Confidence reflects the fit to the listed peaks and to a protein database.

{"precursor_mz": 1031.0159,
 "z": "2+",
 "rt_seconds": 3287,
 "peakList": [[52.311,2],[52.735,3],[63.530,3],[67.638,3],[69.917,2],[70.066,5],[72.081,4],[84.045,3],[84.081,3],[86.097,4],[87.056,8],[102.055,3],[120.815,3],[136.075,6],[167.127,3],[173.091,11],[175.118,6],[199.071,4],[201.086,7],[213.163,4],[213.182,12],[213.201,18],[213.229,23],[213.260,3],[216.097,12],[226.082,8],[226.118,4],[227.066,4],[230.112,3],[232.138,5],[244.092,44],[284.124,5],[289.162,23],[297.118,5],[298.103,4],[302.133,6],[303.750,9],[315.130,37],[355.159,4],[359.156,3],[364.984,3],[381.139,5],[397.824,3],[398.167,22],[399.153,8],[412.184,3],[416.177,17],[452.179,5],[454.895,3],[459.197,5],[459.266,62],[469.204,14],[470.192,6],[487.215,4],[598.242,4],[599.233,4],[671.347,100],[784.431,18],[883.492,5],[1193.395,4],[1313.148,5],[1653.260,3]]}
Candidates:
1. NEATAEGYQTLVIPDGIGGR	0.99
Molecular formula: C88H141N25O32
Calculated monoisotopic mass: 2060.0174 Da
Backbone bonds with an ion: 11 of 19
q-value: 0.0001
Organism: Fructobacillus tropaeoli
Observed mass: 2060.017 Da
Order taken from the database: N1-E2, E6-L11, P14-D15, G16-I17
Peak annotations:
| m/z | ion |
|---|---|
| 70.066 | immonium P |
| 72.081 | immonium V |
| 84.045 | immonium E-18 |
| 86.097 | immonium L/I |
| 87.056 | a(1) |
| 102.055 | immonium E |
| 136.075 | immonium Y |
| 173.091 | internal AT |
| 175.118 | y(1) |
| 201.086 | internal EA |
| 216.097 | a(2) |
| 226.082 | b(2)-18 |
| 227.066 | b(2)-17 |
| 230.112 | internal QT |
| 232.138 | y(2) |
| 244.092 | b(2) |
| 284.124 | internal EAT-18 |
| 289.162 | y(3) |
| 297.118 | b(3)-18 |
| 298.103 | b(3)-17 |
| 302.133 | internal EAT |
| 315.130 | b(3) |
| 359.156 | internal TAEG |
| 398.167 | b(4)-18 |
| 399.153 | b(4)-17 |
| 416.177 | b(4) |
| 459.266 | y(5) |
| 469.204 | b(5)-18 |
| 470.192 | b(5)-17 |
| 487.215 | b(5) |
| 598.242 | b(6)-18 |
| 599.233 | b(6)-17 |
| 671.347 | y(7) |
| 784.431 | y(8) |
| 883.492 | y(9) |

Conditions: The material is from Fructobacillus tropaeoli. Conditions of this sample: strain: CRL 2034; material: cell-free extract; medium: MRSf; time: 24 h growth; extract: size-exclusion chromatography selenium peak fraction, trypsin digest. The digesting enzyme was trypsin. Instrument used: Q Exactive HF. Fragmentation used: HCD.